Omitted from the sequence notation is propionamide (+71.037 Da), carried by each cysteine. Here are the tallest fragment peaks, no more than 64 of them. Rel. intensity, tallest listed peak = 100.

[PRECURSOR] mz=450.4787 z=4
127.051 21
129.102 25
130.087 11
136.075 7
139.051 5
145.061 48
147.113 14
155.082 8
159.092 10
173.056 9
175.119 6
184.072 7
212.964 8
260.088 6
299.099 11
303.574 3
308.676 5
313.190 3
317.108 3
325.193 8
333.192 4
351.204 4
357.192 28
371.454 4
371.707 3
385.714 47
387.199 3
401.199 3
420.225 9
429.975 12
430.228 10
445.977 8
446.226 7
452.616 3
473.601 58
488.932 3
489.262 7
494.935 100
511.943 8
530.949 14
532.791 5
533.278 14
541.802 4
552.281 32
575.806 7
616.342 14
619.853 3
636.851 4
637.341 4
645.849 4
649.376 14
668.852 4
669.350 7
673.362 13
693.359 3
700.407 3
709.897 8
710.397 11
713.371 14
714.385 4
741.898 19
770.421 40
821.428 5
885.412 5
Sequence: GSGDPM[Oxidation]RPSKPGPVSWK [near certain]
Modifications: oxidation on M6; Theoretical neutral mass: 1797.8832 Da; Precursor mass error: +1.4 ppm; Source protein: Protein SCO1 homolog, mitochondrial (SCO1, A1A4J8); Residues: 84-100; Precursor neutral mass: 1797.886 Da
Peak assignments:
127.051 21 b2-H2O
129.102 25 y1-H2O
130.087 11 y1-NH3
136.075 7 n/a
139.051 5 n/a
145.061 48 b2
147.113 14 y1
155.082 8 int PG
159.092 10 imm W
173.056 9 int GD
175.119 6 n/a
184.072 7 b3-H2O
212.964 8 n/a
260.088 6 int SGD
299.099 11 b4-H2O
303.574 3 n/a
308.676 5 y5^2
313.190 3 int PSK
317.108 3 b4
325.193 8 n/a
333.192 4 y2
351.204 4 int PGPV
357.192 28 n/a
371.454 4 n/a
371.707 3 n/a
385.714 47 y7^2
387.199 3 n/a
401.199 3 int PM[Oxidation]R
420.225 9 y3
429.975 12 n/a
430.228 10 n/a
445.977 8 p-H2O^4
446.226 7 p-NH3^4
452.616 3 n/a
473.601 58 n/a
488.932 3 n/a
489.262 7 n/a
494.935 100 y13^3
511.943 8 n/a
530.949 14 n/a
532.791 5 n/a
533.278 14 y14^3
541.802 4 y10^2
552.281 32 y15^3
575.806 7 n/a
616.342 14 y5
619.853 3 y11^2
636.851 4 n/a
637.341 4 n/a
645.849 4 n/a
649.376 14 n/a
668.852 4 n/a
669.350 7 n/a
673.362 13 y6
693.359 3 n/a
700.407 3 n/a
709.897 8 y13-CH4SO^2
710.397 11 y13-CH4SO^2 isotope
713.371 14 n/a
714.385 4 n/a
741.898 19 y13^2
770.421 40 y7
821.428 5 n/a
885.412 5 n/a

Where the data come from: The sample comes from Bos taurus. Sample conditions: strain: German Holstein; material: kidney cortex and medulla; medium: total mixed ration, 15% crude protein. Protein cleavage by trypsin. The spectra were recorded on Q Exactive HF.